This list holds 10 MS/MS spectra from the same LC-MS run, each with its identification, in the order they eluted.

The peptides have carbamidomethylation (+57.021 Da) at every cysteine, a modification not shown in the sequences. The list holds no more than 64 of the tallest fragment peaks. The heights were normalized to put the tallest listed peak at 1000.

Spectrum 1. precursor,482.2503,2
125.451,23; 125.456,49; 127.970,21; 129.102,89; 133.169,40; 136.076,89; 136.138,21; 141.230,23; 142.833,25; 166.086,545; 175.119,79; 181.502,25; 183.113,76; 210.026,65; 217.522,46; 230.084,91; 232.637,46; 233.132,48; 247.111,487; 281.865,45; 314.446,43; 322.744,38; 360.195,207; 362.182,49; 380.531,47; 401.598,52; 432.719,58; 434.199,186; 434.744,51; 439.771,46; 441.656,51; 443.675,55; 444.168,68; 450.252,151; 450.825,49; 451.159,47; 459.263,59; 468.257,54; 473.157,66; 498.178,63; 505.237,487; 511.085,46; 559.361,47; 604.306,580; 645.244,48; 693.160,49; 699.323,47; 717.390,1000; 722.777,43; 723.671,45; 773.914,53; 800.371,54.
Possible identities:
1. VM[Oxidation]IVAGSDR - 99%
PTMs: oxidation on M2; Chemical formula: C39H70N12O14S; Explained intensity: 57%; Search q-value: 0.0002; Source protein: Bifunctional NAD(P)H-hydrate repair enzyme (nnrD, A0A916KLV6); Measured neutral mass: 962.486 Da; Order taken from the database: G6-D8
Fragment annotation:
mz,ion
175.119,y1
434.199,y4
505.237,y5
604.306,y6
717.390,y7
432.719,y8++
247.111,b2
360.195,b3
459.263,b4
183.113,b2-CH4SO
450.252,precursor-CH4SO++

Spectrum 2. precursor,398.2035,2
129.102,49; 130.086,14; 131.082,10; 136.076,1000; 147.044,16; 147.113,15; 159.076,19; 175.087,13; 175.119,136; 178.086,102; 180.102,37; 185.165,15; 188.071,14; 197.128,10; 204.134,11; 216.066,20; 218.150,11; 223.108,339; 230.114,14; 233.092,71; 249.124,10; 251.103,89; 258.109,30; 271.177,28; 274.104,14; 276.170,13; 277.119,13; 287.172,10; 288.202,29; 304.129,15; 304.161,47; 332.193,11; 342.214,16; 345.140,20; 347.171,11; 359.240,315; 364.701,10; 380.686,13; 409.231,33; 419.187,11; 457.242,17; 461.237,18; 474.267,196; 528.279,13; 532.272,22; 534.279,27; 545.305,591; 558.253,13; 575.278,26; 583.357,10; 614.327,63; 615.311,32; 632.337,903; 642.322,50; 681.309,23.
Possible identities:
1. YSADALR - 85%
2. YSADAIR - 15%
Leucine and isoleucine cannot be told apart here.
PTMs: none; Chemical formula: C34H54N10O12; Explained intensity: 85%; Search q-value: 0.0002; Source protein: Cysteine--tRNA ligase (cysS, Q3ZWG4); Measured neutral mass: 794.392 Da; Order taken from the database: none
Fragment annotation for the first candidate:
mz,ion
175.119,y1
288.202,y2
359.240,y3
474.267,y4
545.305,y5
632.337,y6
251.103,b2
271.177,y2-NH3
342.214,y3-NH3
457.242,y4-NH3
528.279,y5-NH3
614.327,y6-H2O
615.311,y6-NH3
233.092,b2-H2O
304.129,b3-H2O
223.108,a2
131.082,internal-SA-CO
159.076,internal-SA
258.109,internal-ADA
274.104,internal-SAD
345.140,internal-SADA
136.076,Imm-Y

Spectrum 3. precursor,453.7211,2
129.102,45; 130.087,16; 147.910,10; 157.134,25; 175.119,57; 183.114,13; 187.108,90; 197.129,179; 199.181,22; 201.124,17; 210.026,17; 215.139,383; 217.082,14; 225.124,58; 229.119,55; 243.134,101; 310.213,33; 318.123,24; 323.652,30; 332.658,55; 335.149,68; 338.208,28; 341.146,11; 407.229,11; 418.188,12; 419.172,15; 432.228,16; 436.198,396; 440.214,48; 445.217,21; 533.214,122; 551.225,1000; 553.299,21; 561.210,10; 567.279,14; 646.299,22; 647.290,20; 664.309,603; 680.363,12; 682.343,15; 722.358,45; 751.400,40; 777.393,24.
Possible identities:
1. ELIDTCR - 99%
PTMs: only the fixed ones; Chemical formula: C36H63N11O14S; Explained intensity: 81%; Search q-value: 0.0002; Source protein: Phospho-2-dehydro-3-deoxyheptonate aldolase (aroF, A0A916NUH4); Measured neutral mass: 905.428 Da; Order taken from the database: none
Fragment annotation:
mz,ion
175.119,y1
335.149,y2
436.198,y3
551.225,y4
664.309,y5
332.658,y5++
777.393,y6
243.134,b2
318.123,y2-NH3
418.188,y3-H2O
419.172,y3-NH3
533.214,y4-H2O
646.299,y5-H2O
323.652,y5-H2O++
225.124,b2-H2O
338.208,b3-H2O
215.139,a2
201.124,internal-ID-CO
217.082,internal-DT
229.119,internal-ID

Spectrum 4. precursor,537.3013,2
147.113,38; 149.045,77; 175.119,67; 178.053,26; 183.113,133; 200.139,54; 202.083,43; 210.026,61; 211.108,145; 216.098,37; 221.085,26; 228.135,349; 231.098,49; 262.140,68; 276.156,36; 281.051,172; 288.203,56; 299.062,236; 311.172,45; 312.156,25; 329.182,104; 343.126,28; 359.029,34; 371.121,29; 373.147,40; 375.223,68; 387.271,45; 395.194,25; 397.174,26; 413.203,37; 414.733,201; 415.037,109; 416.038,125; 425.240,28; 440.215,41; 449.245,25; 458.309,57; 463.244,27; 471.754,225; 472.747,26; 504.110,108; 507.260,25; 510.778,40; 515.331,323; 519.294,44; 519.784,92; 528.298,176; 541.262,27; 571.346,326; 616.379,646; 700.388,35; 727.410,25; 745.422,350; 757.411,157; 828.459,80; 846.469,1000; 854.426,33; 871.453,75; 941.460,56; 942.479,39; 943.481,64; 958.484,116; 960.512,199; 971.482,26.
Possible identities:
1. LNTETGAVLR - 99%
PTMs: none; Chemical formula: C45H80N14O16; Explained intensity: 62%; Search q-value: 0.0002; Source protein: Phenylalanine--tRNA ligase beta subunit (pheT, Q3ZZD2); Measured neutral mass: 1072.588 Da; Order taken from the database: none
Fragment annotation:
mz,ion
175.119,y1
288.203,y2
387.271,y3
458.309,y4
515.331,y5
616.379,y6
745.422,y7
846.469,y8
960.512,y9
228.135,b2
329.182,b3
727.410,y7-H2O
828.459,y8-H2O
414.733,y8-H2O++
943.481,y9-NH3
471.754,y9-H2O++
211.108,b2-NH3
311.172,b3-H2O
312.156,b3-NH3
440.215,b4-H2O
541.262,b5-H2O
200.139,a2
528.298,precursor-H2O++
216.098,internal-NT
231.098,internal-TE

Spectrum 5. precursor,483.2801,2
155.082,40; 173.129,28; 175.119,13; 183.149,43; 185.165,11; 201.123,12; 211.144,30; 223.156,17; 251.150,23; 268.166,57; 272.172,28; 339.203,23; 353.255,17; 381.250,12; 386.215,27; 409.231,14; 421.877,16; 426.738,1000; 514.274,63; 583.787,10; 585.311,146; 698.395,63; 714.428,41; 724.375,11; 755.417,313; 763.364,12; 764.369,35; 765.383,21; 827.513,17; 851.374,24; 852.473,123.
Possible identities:
1. IPGLAQNPR - 99%
PTMs: none; Chemical formula: C42H72N14O12; Explained intensity: 87%; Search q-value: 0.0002; Source protein: nicotinate phosphoribosyltransferase (pncB, A0A916KN85); Measured neutral mass: 964.546 Da; Order taken from the database: none
Fragment annotation:
mz,ion
175.119,y1
272.172,y2
386.215,y3
514.274,y4
585.311,y5
698.395,y6
755.417,y7
852.473,y8
426.738,y8++
211.144,b2
268.166,b3
381.250,b4
183.149,a2
353.255,a4
155.082,internal-PG
339.203,internal-PGLA

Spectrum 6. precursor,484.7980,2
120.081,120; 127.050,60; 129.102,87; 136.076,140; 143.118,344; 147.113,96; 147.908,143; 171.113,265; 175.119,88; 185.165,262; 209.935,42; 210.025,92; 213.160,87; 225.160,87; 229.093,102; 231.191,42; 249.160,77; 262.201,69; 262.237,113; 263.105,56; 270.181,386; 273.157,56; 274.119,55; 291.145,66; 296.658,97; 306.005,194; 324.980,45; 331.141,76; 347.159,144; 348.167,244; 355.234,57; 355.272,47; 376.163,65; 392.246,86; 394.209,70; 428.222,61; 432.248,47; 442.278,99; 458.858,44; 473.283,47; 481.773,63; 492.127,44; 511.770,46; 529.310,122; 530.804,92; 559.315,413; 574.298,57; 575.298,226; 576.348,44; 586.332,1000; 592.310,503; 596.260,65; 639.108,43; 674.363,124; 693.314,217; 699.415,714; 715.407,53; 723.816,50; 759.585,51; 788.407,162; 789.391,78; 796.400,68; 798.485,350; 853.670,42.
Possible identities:
1. AVVIGSGPIR - 99%
PTMs: none; Chemical formula: C43H77N13O12; Explained intensity: 37%; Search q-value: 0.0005; Source protein: Carbamoyl phosphate synthase large chain (carB, A0A916KMT1); Measured neutral mass: 967.581 Da; Order taken from the database: A1-V2, G7-I9
Fragment annotation:
mz,ion
175.119,y1
442.278,y4
529.310,y5
586.332,y6
699.415,y7
798.485,y8
171.113,b2
270.181,b3
143.118,a2

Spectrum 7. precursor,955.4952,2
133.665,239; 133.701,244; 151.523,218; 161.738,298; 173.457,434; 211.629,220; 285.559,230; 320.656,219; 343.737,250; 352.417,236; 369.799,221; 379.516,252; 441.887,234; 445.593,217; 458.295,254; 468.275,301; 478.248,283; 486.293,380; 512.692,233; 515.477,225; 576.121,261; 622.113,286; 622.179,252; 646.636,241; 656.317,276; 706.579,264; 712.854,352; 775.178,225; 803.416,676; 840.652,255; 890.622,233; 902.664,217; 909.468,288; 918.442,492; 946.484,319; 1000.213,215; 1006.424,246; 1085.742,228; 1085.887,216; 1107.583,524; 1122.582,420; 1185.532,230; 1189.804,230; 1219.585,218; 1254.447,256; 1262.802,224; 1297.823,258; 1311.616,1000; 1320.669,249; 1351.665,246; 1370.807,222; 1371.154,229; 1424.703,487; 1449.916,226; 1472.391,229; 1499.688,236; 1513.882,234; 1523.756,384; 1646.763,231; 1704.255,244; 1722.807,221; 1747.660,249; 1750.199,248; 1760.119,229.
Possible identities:
1. ISSVVIGAQHDPDITTEK - 90%
PTMs: none; Chemical formula: C82H136N22O30; Explained intensity: 30%; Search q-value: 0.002; Source protein: S-adenosylmethionine synthase (metK, Q3ZZN7); Measured neutral mass: 1908.976 Da; Order taken from the database: I1-V4, G7-H10, P12-I14, T15-K18
Fragment annotation:
mz,ion
478.248,y4
803.416,y7
918.442,y8
1311.616,y12
656.317,y12++
1424.703,y13
712.854,y13++
1523.756,y14
486.293,b5
1107.583,b11
458.295,a5
946.484,precursor-H2O++

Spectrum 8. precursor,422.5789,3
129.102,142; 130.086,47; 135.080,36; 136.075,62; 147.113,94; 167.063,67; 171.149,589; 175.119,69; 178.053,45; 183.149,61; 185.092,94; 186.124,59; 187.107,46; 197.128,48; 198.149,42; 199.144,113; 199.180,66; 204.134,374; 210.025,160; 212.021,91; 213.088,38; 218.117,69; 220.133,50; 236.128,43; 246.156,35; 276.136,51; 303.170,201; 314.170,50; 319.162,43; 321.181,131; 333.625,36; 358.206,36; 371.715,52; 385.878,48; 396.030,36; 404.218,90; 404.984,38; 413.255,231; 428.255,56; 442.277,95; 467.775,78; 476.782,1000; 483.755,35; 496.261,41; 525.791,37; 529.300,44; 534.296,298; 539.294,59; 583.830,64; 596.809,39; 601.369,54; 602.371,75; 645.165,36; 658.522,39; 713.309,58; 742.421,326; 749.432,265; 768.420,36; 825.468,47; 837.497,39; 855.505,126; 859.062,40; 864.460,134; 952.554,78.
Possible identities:
1. VVDPLGRPLDGK - 99%
PTMs: none; Chemical formula: C56H96N16O17; Explained intensity: 57%; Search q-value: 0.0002; Source protein: ATP synthase subunit alpha (atpA, Q3ZZT9); Measured neutral mass: 1264.715 Da; Order taken from the database: G6-R7, P8-L9
Fragment annotation:
mz,ion
147.113,y1
204.134,y2
319.162,y3
529.300,y5
742.421,y7
371.715,y7++
855.505,y8
428.255,y8++
952.554,y9
476.782,y9++
534.296,y10++
583.830,y11++
199.144,b2
314.170,b3
129.102,y1-H2O
130.086,y1-NH3
186.124,y2-H2O
187.107,y2-NH3
837.497,y8-H2O
467.775,y9-H2O++
171.149,a2
185.092,internal-DP-CO
213.088,internal-DP

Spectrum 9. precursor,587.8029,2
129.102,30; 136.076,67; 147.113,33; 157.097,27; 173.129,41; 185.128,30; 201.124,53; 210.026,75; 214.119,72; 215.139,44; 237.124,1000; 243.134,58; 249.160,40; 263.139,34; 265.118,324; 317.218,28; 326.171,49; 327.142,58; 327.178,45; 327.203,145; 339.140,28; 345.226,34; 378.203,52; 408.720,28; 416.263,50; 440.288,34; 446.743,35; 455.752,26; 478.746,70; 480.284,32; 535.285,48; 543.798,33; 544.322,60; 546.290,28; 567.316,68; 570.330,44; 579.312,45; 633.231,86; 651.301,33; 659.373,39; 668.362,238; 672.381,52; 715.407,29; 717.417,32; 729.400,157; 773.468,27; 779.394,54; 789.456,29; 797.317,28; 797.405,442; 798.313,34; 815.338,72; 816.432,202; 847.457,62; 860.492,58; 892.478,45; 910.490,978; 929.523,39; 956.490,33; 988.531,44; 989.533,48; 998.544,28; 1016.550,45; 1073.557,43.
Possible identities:
1. TYLETSYGIK - 99%
PTMs: none; Chemical formula: C54H83N11O18; Explained intensity: 61%; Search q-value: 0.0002; Source protein: Pyrroline-5-carboxylate reductase (proC, A0A916KLN6); Measured neutral mass: 1173.591 Da; Order taken from the database: G8-I9
Fragment annotation:
mz,ion
147.113,y1
317.218,y3
480.284,y4
567.316,y5
668.362,y6
797.405,y7
910.490,y8
455.752,y8++
1073.557,y9
265.118,b2
378.203,b3
129.102,y1-H2O
326.171,y6-NH3++
779.394,y7-H2O
892.478,y8-H2O
446.743,y8-H2O++
237.124,a2
215.139,internal-LE-CO
243.134,internal-LE
136.076,Imm-Y
Likely co-fragmented peptide: NM[Oxidation]GQDAISLSGQQAGIR [z=3] - y3 345.226, y4 416.263, y5 544.322, b6 633.231, y6 672.381, y7 729.400, y8 816.432, y9 929.523, y10 1016.550

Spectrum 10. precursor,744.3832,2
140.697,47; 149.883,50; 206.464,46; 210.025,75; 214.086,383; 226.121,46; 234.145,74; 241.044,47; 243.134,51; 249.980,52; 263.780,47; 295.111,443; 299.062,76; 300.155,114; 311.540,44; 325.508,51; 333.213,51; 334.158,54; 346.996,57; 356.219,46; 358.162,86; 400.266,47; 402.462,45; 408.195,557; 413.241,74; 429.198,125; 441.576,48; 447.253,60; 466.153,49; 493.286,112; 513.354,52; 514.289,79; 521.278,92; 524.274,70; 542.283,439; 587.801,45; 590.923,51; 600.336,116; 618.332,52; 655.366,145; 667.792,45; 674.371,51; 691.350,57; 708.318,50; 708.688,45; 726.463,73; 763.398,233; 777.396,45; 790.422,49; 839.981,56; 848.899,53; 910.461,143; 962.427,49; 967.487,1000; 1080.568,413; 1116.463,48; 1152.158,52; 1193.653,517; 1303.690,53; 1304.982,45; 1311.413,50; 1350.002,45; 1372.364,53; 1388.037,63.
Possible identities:
1. FM[Oxidation]LIGFTSQNVSK - 99%
PTMs: oxidation on M2; Chemical formula: C67H106N16O20S; Explained intensity: 49%; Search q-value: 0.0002; Source protein: Uncharacterized protein (cbdbA864, A0A916KMI4); Measured neutral mass: 1486.752 Da; Order taken from the database: F1-M2, T7-Q9, S12-K13
Fragment annotation:
mz,ion
234.145,y2
333.213,y3
447.253,y4
763.398,y7
910.461,y8
967.487,y9
1080.568,y10
1193.653,y11
295.111,b2
408.195,b3
521.278,b4
493.286,a4

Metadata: The sample originates from Dehalococcoides mccartyi CBDB1. The study examines how the proteome and the lysine acetylome of the organohalide-respiring bacterium Dehalococcoides mccartyi strain CBDB1 change across growth phases when it grows on 1,2,3-trichlorobenzene. Triplicate cultures were harvested in exponential and stationary phase. A second experiment also covered the inoculum and a control culture without electron acceptor, alongside transcript quantification of reductive dehalogenase genes. Sample details: strain: CBDB1; material: cells; medium: carbonate-buffered synthetic medium with acetate, hydrogen and 1,2,3-trichlorobenzene. Proteolysis: trypsin.